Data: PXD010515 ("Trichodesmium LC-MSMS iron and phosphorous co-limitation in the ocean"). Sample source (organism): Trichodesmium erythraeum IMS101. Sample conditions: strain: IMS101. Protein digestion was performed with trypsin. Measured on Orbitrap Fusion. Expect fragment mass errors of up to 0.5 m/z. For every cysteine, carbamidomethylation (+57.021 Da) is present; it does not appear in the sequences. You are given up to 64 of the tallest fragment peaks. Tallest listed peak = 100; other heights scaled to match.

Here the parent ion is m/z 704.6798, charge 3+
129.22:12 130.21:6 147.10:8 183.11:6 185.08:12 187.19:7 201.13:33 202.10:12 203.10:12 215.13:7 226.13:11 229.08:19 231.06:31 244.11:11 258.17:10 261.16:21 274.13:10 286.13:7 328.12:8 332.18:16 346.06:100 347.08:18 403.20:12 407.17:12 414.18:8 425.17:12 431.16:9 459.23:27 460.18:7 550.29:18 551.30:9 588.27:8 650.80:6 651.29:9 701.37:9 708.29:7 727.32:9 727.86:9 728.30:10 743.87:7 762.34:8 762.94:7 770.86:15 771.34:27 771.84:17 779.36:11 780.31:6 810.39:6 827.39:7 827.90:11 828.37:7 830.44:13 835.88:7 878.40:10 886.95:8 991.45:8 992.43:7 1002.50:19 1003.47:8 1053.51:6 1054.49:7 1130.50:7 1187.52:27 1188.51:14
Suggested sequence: DDDLLSGGASQDKFIFAANK
Match confidence: almost certain
Mods: none
Formula: C92H142N24O33
Calculated mass: 2111.0171 Da
Mass error: +0.2 ppm
Share of listed intensity explained: 41%
Bond coverage: 12 of 19
Residues the ladder does not order: G7-Q11, D12-K13, F14-I15
Peak labels: y1 = 147.10, b2 = 231.06, y2-NH3 = 244.11, y2 = 261.16, b3-H2O = 328.12, y3 = 332.18, b3 = 346.06, y4 = 403.20, a4 = 431.16, b4 = 459.23, b4 isotope = 460.18, y5 = 550.29, y5 isotope = 551.30, y14 2+ = 727.32, y15 2+ = 771.34, y7 = 810.39, y16 2+ = 827.90, y9 = 1053.51